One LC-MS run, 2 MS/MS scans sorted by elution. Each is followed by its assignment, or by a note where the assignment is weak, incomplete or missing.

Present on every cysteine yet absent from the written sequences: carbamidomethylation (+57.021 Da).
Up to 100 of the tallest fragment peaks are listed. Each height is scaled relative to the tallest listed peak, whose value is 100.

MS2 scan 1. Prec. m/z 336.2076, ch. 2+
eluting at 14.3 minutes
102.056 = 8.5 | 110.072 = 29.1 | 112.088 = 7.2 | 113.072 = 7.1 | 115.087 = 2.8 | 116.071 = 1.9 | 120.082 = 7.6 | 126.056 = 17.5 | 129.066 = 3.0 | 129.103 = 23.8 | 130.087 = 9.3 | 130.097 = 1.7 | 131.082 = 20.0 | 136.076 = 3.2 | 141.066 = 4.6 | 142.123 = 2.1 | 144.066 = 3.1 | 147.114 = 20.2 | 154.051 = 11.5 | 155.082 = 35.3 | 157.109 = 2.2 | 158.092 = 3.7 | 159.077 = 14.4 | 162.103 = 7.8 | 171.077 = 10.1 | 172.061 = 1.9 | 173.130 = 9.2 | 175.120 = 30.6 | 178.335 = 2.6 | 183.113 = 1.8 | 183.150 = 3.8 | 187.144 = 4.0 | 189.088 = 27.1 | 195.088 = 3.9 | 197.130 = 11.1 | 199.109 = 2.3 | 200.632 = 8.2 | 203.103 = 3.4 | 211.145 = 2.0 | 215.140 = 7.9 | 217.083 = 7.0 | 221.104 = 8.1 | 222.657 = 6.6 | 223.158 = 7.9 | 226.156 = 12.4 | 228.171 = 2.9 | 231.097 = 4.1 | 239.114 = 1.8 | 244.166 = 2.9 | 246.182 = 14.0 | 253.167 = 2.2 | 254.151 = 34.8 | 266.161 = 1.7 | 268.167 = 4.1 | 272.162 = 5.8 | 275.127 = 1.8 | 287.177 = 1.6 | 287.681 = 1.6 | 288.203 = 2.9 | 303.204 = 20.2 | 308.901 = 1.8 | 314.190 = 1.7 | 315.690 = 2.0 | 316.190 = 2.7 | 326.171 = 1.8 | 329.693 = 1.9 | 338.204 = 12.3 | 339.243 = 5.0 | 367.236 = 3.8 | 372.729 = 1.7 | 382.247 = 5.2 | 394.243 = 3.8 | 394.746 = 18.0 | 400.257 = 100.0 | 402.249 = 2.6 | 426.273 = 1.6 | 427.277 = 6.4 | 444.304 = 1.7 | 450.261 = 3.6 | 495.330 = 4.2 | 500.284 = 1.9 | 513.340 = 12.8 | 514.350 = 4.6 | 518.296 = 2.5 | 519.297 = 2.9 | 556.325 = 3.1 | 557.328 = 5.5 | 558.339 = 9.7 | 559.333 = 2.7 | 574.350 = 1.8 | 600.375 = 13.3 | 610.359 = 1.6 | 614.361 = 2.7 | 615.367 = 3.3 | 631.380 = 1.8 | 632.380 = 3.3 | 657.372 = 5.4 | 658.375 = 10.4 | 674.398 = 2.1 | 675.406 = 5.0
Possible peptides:
1. ASLPGVK [strong]
Theoretical neutral mass: 670.4014 Da | Mass error: -1.1 ppm | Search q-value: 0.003 | From protein: Elongation factor 1-beta (EEF1B2, P24534) | Observed mass: 670.401 Da
Assigned peaks:
129.103 y1-H2O
130.087 y1-NH3
131.082 a2
141.066 b2-H2O
147.114 y1
159.077 b2
200.632 y4^2
228.171 y2-H2O
244.166 a3
246.182 y2
254.151 b3-H2O
268.167 LPG internal
272.162 b3
303.204 y3
367.236 LPGV internal
382.247 y4-H2O
400.257 y4
513.340 y5
600.375 y6

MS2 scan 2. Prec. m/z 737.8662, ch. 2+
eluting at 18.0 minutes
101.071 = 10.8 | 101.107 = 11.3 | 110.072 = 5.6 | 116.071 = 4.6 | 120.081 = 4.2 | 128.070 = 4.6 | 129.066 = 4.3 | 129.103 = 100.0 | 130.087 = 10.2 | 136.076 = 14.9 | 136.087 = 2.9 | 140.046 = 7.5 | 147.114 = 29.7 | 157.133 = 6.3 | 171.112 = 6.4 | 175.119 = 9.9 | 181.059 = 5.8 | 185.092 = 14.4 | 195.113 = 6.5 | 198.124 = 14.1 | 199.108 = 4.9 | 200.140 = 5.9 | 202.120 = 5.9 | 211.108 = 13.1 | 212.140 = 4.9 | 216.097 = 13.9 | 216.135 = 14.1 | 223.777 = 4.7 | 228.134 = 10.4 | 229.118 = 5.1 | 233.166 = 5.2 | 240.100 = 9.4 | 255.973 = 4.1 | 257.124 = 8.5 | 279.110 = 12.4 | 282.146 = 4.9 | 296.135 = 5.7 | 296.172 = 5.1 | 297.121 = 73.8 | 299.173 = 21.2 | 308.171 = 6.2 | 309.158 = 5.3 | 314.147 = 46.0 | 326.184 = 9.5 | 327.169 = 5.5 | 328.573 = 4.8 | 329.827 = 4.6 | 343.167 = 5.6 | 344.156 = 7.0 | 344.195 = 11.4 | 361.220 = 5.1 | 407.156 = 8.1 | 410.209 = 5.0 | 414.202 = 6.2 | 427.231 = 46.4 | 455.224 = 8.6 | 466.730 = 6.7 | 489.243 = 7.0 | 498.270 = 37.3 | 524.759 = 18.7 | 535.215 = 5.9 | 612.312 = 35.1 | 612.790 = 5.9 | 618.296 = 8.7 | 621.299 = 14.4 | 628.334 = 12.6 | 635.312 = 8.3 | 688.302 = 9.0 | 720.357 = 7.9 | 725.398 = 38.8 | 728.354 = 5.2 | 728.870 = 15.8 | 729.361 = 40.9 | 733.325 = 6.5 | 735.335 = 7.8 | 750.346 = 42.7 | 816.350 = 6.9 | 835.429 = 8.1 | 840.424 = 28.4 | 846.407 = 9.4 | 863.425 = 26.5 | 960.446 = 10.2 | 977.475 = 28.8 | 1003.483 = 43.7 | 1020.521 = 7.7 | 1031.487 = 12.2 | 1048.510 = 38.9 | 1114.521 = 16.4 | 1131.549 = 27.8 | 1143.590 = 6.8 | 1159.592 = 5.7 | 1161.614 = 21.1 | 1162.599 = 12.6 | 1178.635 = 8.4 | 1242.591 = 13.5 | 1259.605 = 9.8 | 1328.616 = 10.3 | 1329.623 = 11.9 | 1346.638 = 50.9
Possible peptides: unassigned
Observed mass: 1473.718 Da

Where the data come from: Sample source (organism): Homo sapiens. The sample: material: sperm; extract: acid-extracted protamines, gel bands of protamine 1 and 2. Peptides were generated by digestion with trypsin. Which instrument? Orbitrap Fusion Lumos.